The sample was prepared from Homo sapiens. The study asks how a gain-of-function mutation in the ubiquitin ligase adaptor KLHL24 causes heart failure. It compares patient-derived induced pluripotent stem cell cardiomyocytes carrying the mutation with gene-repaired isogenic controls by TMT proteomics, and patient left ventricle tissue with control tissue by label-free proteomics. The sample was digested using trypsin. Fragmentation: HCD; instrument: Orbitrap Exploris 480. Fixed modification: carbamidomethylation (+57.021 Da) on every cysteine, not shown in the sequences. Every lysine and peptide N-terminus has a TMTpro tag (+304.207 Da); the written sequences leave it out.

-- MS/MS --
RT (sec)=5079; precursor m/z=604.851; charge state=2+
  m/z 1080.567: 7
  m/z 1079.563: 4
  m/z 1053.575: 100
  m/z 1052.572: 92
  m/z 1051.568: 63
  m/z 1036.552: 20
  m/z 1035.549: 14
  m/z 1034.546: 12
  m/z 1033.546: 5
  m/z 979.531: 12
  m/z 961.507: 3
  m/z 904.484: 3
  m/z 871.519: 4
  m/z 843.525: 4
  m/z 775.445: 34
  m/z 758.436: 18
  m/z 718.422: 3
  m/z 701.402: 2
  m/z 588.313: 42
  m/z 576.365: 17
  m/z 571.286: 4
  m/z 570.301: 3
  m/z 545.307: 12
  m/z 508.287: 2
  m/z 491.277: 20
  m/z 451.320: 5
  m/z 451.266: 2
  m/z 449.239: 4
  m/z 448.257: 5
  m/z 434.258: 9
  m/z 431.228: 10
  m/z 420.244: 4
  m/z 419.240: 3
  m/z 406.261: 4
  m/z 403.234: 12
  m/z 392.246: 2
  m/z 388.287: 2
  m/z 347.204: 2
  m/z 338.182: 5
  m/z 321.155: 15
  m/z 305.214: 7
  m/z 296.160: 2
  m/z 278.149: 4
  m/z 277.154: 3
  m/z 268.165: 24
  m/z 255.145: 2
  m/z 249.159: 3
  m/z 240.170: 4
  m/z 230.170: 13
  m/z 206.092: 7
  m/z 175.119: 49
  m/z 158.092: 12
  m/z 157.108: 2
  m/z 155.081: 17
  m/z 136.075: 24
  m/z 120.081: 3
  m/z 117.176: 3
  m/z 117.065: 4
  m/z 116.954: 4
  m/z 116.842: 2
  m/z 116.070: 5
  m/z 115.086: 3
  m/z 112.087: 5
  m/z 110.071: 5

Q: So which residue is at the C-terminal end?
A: Arginine, R.

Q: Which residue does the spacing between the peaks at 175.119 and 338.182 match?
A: Delta = 163.063; match: tyrosine (Y) (residue mass 163.063).

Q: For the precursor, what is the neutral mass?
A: Subtract 1.00728 from the m/z and multiply the result by 2: 1207.687 Da.

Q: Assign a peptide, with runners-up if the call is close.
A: EGIPGLYR [99%]

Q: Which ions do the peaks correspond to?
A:
- 112.09: imm. R-NH3
- 136.08: imm. Y
- 157.11: y1-H2O+
- 158.09: y1-NH3+
- 175.12: y1+
- 268.17: int(GIP)
- 305.21: tag ion
- 321.16: y2-NH3+
- 338.18: y2+
- 406.26: a1+
- 431.23: int(PGLY)
- 434.26: b1+
- 451.27: y3+
- 491.28: b2+
- 508.29: y4+
- 576.37: a3+
- 588.31: y5-NH3+
- 718.42: y6+
- 758.44: b5+
- 775.45: y7+
- 843.53: a6+
- 871.52: b6+

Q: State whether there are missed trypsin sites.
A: None present.